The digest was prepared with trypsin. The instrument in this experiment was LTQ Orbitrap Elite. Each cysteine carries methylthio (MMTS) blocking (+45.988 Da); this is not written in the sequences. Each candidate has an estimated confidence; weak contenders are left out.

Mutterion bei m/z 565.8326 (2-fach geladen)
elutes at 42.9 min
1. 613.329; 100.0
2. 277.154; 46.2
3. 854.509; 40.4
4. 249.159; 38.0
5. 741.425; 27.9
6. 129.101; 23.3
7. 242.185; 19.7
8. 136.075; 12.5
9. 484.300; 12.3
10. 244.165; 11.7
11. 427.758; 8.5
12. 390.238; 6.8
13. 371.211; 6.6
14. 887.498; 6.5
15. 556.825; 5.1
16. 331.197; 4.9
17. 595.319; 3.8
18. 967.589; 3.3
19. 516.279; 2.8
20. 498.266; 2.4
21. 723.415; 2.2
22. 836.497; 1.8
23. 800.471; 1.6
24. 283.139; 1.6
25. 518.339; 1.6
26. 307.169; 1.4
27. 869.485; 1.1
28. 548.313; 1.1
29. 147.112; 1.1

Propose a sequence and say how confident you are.
YLQKPGLSPK
Match confidence: 99%
Close rivals: none close

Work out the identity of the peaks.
{"y1-H2O": 129.101, "Y immonium": 136.075, "y1": 147.112, "y2": 244.165, "a2": 249.159, "b2": 277.154, "b5-NH3++": 307.169, "y3": 331.197, "y8++": 427.758, "y9++": 484.300, "b4-NH3": 516.279, "p-H2O++": 556.825, "b5-NH3": 613.329, "b7": 800.471, "y8-H2O": 836.497, "y8": 854.509, "b8-H2O": 869.485, "b8": 887.498, "y9": 967.589}

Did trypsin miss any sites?
Missed cleavages: none.

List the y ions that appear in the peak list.
y1, y2, y3, y8 and y9.